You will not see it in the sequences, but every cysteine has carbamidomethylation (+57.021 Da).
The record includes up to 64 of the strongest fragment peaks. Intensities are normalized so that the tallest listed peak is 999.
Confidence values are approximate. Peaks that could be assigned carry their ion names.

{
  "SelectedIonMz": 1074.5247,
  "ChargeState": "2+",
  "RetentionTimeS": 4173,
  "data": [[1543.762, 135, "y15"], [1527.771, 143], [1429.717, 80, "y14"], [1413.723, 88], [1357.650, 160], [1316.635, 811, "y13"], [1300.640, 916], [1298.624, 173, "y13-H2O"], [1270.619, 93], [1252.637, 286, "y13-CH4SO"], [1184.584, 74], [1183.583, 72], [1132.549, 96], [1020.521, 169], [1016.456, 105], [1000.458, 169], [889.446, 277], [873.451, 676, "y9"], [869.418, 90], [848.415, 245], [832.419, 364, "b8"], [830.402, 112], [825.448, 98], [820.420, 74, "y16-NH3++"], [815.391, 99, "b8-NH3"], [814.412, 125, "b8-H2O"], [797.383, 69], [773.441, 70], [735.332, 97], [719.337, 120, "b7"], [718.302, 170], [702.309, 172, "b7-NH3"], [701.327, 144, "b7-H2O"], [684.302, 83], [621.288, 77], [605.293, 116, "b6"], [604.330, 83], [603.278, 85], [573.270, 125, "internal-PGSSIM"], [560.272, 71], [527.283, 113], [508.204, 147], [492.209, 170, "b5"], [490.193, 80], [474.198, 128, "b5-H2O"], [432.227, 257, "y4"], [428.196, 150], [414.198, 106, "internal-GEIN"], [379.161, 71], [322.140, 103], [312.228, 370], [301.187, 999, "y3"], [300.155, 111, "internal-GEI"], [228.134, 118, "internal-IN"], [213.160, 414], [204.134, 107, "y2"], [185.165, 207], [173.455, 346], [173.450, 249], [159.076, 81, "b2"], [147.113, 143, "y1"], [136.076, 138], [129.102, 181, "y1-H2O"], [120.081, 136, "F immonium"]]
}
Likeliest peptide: TGFGEINLPAM(+15.99)QPGSSIMPGK (high, 99%)
Molecular formula: C93H150N24O30S2 | Monoisotopic mass: 2147.0391 Da | Error: -2.0 ppm | Share of listed intensity explained: 50% | Measured neutral mass: 2147.035 Da

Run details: The study covers Sulfurospirillum multivorans and Sulfurospirillum cavolei NBRC 109482. The sample: material: cells; extract: crude extract, short SDS gel cleanup. Digestion enzyme: trypsin. Instrument used: Orbitrap Fusion. Fragmentation used: HCD.